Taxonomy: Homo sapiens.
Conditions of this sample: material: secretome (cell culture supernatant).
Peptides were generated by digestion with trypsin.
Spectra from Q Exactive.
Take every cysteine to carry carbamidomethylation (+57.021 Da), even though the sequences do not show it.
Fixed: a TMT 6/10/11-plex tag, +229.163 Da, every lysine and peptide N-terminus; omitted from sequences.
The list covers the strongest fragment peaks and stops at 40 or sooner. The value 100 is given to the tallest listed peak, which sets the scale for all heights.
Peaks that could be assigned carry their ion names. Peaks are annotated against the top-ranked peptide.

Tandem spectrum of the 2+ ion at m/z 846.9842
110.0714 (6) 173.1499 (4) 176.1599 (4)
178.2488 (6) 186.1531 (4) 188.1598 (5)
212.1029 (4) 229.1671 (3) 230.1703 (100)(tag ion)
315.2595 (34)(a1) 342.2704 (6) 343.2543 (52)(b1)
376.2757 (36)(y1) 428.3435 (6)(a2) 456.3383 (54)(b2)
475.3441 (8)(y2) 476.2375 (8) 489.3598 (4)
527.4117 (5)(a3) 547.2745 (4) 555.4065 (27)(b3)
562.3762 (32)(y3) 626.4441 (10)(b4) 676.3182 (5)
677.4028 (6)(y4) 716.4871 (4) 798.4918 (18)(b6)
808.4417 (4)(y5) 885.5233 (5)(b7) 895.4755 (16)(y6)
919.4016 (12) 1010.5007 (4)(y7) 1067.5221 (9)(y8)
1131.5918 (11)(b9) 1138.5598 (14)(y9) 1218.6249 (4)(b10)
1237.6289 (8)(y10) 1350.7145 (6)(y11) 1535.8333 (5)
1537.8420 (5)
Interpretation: ILVAGDSMDSVK
Estimated confidence: very high
Formula: C68[13C]8H131N15[15N]2O23S; Source protein: AP-2 complex subunit alpha-1 (AP2A1, O95782); Protein's organism: Homo sapiens; Precursor neutral mass: 1691.954 Da; Stretches of unproven order: none